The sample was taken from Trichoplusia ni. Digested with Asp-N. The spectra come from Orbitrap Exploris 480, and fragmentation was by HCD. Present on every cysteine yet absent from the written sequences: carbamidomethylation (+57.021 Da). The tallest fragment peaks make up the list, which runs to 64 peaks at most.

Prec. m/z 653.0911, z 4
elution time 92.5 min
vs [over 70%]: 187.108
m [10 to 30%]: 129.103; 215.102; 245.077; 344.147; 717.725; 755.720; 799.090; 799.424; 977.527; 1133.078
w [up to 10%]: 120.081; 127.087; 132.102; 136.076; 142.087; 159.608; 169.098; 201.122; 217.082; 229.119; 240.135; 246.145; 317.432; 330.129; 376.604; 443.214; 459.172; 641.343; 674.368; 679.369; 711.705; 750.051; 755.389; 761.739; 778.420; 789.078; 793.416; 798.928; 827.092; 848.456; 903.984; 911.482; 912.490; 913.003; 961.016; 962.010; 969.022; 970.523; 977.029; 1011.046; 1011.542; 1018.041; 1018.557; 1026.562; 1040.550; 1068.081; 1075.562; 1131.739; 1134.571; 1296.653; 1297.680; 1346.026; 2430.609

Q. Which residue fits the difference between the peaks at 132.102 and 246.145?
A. Gap: 114.043 | Match: asparagine (N) | Residue mass: 114.043

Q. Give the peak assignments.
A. 132.102 [y1] | 246.145 [y2] | 1040.550 [y8] | 1297.680 [y10] | 798.928 [y13²⁺] | 848.456 [y14²⁺] | 912.490 [y15²⁺] | 977.029 [y16²⁺] | 1026.562 [y17²⁺] | 717.725 [y18³⁺] | 799.090 [y20³⁺] | 215.102 [b2] | 330.129 [b3] | 459.172 [b4] | 229.119 [y2-NH3] | 344.147 [y3-NH3] | 903.984 [y15-NH3²⁺] | 1018.041 [y17-NH3²⁺] | 969.022 [b17-H2O²⁺] | 187.108 [a2] | 217.082 [internal-DE-CO] | 245.077 [internal-DE] | 443.214 [internal-VDEV] | 120.081 [immonium F] | 799.424 [y20³⁺+i] | 977.527 [y16²⁺+i]

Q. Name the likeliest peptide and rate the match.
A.
* DVDEVVEKVAVEKEKRTFFDNI | very high

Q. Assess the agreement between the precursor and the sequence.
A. By calculation the m/z is 653.0919, which means an error of -1.2 ppm.

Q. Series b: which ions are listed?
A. b2, b3 and b4.